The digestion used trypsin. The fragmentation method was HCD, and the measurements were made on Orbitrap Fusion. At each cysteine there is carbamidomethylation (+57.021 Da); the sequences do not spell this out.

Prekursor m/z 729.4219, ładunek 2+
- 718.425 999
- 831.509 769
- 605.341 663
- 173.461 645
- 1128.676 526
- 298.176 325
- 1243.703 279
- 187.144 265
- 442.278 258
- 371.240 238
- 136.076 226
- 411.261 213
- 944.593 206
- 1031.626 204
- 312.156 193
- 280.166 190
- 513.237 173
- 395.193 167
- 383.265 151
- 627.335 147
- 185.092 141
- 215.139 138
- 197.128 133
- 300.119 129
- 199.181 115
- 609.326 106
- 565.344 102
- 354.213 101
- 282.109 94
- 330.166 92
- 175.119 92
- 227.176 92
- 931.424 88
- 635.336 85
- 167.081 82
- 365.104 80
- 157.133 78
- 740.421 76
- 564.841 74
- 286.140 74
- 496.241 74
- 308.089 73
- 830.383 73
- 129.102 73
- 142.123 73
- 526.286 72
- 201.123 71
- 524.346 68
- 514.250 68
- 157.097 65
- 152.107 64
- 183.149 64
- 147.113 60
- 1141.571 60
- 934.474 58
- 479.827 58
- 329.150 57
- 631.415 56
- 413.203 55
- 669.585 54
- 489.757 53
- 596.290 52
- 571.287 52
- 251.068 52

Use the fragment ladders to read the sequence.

Taking the precursor at m/z 729.4219 with its charge of 2+, we get a neutral mass of 1456.829 Da.

We read the y series from the C-terminus, starting from water plus a proton (19.018):
y1 175.119: +156.101 = R
y3 371.240: +196.121 = a gap that could be P + V
y4 442.278: +71.038 = A
y5 605.341: +163.063 = Y
y6 718.425: +113.084 = L/I
y7 831.509: +113.084 = L/I
y8 944.593: +113.084 = L/I
y9 1031.626: +87.033 = S
y10 1128.676: +97.050 = P
y11 1243.703: +115.027 = D
Delta (MH+ - last y): 214.13 = a gap that could be L/I + T

Take a proton (1.007) as the start and read the b series from the N-terminus:
b2 215.139: +214.132 = a gap that could be L/I + T
b3 330.166: +115.027 = D
b5 514.250: +184.084 = a gap that could be P + S
b6 627.335: +113.085 = L/I
b7 740.421: +113.086 = L/I

Reading, N- to C-terminus: [gap 214.132]DPSLLLYA[gap 196.121]R (unresolved stretches are given as masses). Any L could be I.

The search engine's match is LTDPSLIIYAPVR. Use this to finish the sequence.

The gap of 214.132 is LT, calculated 214.132.
The gap of 196.121 is PV, calculated 196.121.
Whole peptide: calculated 1456.829 Da, measured 1456.829.

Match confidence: 99%
Fragment matches: Imm-Y = 136.076; PS-28 internal = 157.097; PS-18 internal = 167.081; y1 = 175.119; PS internal = 185.092; a2 = 187.144; b2-18 = 197.128; LI-28 internal = 199.181; SL internal = 201.123; b2 = 215.139; LI internal = 227.176; PSL-18 internal = 280.166; DPS-18 internal = 282.109; PSL internal = 298.176; DPS internal = 300.119; b3-18 = 312.156; b3 = 330.166; y3-17 = 354.213; y3 = 371.240; PSLI internal = 411.261; DPSL internal = 413.203; y4 = 442.278; b5-18 = 496.241; b5 = 514.250; PSLII internal = 524.346; y10(2+) = 564.841; y10(2+) 13C = 565.344; y5 = 605.341; b6-18 = 609.326; b6 = 627.335; y6 = 718.425; b7 = 740.421; y7 = 831.509; y8 = 944.593; y9 = 1031.626; y10 = 1128.676; y11 = 1243.703